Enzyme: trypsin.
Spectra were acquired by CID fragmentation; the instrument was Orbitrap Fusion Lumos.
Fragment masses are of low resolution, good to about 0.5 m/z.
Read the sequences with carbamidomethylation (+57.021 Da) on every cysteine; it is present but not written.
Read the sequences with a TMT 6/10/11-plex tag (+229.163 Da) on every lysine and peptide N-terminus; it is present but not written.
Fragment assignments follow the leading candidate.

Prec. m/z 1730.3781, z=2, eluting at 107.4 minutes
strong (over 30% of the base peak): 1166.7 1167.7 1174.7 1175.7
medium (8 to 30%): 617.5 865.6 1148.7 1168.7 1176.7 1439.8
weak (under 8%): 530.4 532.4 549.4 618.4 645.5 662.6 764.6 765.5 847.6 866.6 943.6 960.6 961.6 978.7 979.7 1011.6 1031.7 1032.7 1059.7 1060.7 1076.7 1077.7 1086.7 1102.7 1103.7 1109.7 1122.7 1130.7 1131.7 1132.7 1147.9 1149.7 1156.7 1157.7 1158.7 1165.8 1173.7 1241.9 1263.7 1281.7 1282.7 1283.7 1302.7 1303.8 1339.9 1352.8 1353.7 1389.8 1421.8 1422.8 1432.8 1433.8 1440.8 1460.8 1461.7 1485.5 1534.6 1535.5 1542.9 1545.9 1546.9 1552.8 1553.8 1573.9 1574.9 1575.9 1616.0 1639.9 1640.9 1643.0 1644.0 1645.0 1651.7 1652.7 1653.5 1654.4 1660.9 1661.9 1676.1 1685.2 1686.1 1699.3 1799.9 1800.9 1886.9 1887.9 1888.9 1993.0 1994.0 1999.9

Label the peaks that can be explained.
| m/z | ion |
|---|---|
| 530.4 | y3 |
| 617.5 | y4 |
| 764.6 | y5 |
| 865.6 | y6 |
| 978.7 | y7 |
| 1109.7 | y8 |
| 1166.7 | y9 |
| 1281.7 | y10 |
| 1352.8 | y11 |
| 1439.8 | y12 |
| 1552.8 | y13 |
| 1639.9 | y14 |
| 1799.9 | y15 |
| 1886.9 | y16 |
| 1059.7 | b7 |
| 1174.7 | b8 |
| 1302.7 | b9 |
| 1460.8 | b11 |
| 1573.9 | b12 |
| 1660.9 | b13 |
| 1148.7 | y9-H2O |
| 1156.7 | b8-H2O |
| 1157.7 | b8-NH3 |
| 1643.0 | b13-H2O |
| 1644.0 | b13-NH3 |
| 1031.7 | a7 |
| 1432.8 | a11 |
| 1545.9 | a12 |
| 618.4 | y4 M+1 |
| 765.5 | y5 M+1 |
| 866.6 | y6 M+1 |
| 979.7 | y7 M+1 |
| 1060.7 | b7 M+1 |
| 1158.7 | b8-NH3 M+1 |
| 1167.7 | y9 M+1 |
| 1175.7 | b8 M+1 |
| 1282.7 | y10 M+1 |
| 1303.8 | b9 M+1 |
| 1353.7 | y11 M+1 |
| 1440.8 | y12 M+1 |
| 1461.7 | b11 M+1 |
| 1553.8 | y13 M+1 |
| 1574.9 | b12 M+1 |
| 1640.9 | y14 M+1 |
| 1645.0 | b13-NH3 M+1 |
| 1661.9 | b13 M+1 |
| 1800.9 | y15 M+1 |
| 1887.9 | y16 M+1 |

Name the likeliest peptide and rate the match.
YRLPSNVDQSALSCSLSADGMLTFSGPK
Match confidence: 99%

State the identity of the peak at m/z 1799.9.
m/z 1799.9, ion y15, the last 15 residues (CSLSADGMLTFSGPK), charge 1+.

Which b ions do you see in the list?
b7, b8, b9, b11, b12 and b13.

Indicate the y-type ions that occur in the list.
y3, y4, y5, y6, y7, y8, y9, y10, y11, y12, y13, y14, y15 and y16.

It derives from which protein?
Alpha-crystallin A chain (CRYAA, P02470, Bos taurus), residues 118 to 145.